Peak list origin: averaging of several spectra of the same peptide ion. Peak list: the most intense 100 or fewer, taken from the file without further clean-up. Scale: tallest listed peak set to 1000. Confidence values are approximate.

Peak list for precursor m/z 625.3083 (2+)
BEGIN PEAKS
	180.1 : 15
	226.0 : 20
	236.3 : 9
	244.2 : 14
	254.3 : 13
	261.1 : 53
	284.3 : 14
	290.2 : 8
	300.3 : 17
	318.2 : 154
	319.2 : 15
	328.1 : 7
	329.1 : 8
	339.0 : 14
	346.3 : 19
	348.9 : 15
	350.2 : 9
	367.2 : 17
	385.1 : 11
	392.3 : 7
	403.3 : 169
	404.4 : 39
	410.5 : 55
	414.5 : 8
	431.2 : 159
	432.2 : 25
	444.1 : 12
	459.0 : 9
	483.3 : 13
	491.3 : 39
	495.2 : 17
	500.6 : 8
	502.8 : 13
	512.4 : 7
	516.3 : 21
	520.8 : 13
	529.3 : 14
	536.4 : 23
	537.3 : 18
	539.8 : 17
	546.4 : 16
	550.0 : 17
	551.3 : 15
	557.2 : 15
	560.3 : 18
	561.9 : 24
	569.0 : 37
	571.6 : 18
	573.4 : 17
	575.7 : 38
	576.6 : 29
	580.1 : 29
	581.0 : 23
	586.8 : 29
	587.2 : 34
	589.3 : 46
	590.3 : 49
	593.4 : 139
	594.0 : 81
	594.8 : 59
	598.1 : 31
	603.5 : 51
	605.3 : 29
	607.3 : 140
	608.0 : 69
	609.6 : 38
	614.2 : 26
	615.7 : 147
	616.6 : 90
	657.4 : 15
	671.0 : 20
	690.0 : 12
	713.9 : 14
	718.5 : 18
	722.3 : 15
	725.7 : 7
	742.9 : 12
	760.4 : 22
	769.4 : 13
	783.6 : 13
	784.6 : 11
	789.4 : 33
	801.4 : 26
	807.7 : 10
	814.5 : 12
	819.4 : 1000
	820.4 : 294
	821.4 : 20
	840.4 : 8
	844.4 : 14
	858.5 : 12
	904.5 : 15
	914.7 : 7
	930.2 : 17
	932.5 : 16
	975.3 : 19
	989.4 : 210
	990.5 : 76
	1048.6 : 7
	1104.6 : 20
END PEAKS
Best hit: LM[Oxidation]GLPEGGSTSGK
Confidence: 99%
Calculated monoisotopic mass: 1248.6020 Da
Matched intensity: 53%
Cleavages seen: 6 of 12
Taxon: Schizosaccharomyces pombe
Matched peaks: 536.4: y6, 593.4: y7, 819.4: y9, 989.4: y11, 569.0: y12^2+, 261.1: b2, 318.2: b3, 431.2: b4, 801.4: y9-18, 403.3: a4, 432.2: b4 M+1, 820.4: y9 M+1, 990.5: y11 M+1

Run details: Organism: Schizosaccharomyces pombe. Spectra were acquired by CID fragmentation. Fragment masses are of low resolution, good to about 0.5 m/z.